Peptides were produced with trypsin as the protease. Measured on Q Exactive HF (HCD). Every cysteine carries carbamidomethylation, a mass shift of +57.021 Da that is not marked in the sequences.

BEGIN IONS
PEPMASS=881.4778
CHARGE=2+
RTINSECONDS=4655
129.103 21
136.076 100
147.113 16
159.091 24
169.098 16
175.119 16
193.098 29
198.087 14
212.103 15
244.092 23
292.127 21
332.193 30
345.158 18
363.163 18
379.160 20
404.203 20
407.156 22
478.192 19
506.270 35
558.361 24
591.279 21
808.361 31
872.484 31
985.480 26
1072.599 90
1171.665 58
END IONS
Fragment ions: y(1) 147.113 | y(3) 332.193 | y(5) 558.361 | y(8) 872.484 | y(10) 1072.599 | y(11) 1171.665 | b(3) 244.092 | b(4) 407.156 | b(5) 478.192 | b(6) 591.279 | y(1)-H2O 129.103 | a(4) 379.160 | internal-AGY 292.127 | internal-AGYA 363.163 | imm. Y 136.076
Peptide candidates: {"DAGYALVTVADQLLQGK": "very strong, 99%"}
Modifications: none; Chemical formula: C78H128N20O26; Calculated mass: 1760.9309 Da; Precursor error: +5.8 ppm; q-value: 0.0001